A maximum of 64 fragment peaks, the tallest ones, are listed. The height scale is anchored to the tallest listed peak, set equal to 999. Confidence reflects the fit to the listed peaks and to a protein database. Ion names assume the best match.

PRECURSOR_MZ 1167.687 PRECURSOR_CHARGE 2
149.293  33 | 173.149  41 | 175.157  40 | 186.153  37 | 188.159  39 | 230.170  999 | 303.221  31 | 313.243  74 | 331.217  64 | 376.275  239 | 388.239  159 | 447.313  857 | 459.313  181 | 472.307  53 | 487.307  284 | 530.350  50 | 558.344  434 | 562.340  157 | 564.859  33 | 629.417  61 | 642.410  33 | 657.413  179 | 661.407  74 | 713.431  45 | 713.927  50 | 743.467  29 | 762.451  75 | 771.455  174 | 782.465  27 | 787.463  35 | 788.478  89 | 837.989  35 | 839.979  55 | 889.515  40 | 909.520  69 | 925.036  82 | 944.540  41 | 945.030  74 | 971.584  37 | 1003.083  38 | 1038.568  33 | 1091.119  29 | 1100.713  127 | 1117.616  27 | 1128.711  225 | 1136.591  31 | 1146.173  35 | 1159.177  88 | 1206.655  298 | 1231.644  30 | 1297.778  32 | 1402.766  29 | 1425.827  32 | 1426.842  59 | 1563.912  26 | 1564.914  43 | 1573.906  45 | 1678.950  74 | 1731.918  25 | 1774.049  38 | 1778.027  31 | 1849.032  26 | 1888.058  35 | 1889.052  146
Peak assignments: y1 +K[TMT6plex] 376.275; y2 +A 447.313; y3 +D 562.340; y4 +V 661.407; y5 +T 762.451; y6 +F 909.520; y7 +E 1038.568; y9 +PA 1206.655; y10 +K[TMT6plex] 1563.912; y10++ 782.465; b1 +[TMT6plex]-T 331.217; b2 +G 388.239; b3 +V 487.307; b4 +A 558.344; b5 +V 657.413; b6 +N 771.455; b7 +K[TMT6plex] 1128.711; b10++ +PAE 713.431; b14 1888.058; b14++ 944.540; a1 303.221; a3 459.313; a4 530.350; a5 629.417; a7 1100.713; parent-NH3++ 1159.177; int. NK[TMT6plex] 472.307; int. AVNK[TMT6plex] 642.410; whole tag 230.170; b10++ iso1 713.927; y10 iso1 1564.914
Assignment: [TMT6plex]-TGVAVNK[TMT6plex]PAEFTVDAK[TMT6plex] 99%
PTMs: a TMT 6/10/11-plex tag on the N-terminus, a TMT 6/10/11-plex tag on K7 and a TMT 6/10/11-plex tag on K16
Calculated monoisotopic mass: 2333.3563 Da
Intensity explained: 78%
Backbone bonds with an ion: 14 of 15
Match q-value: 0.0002
Residues the ladder does not order: P8-A9

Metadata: Species listed for the study: Homo sapiens and Mus musculus. For digestion, trypsin was used. Fragmentation = HCD.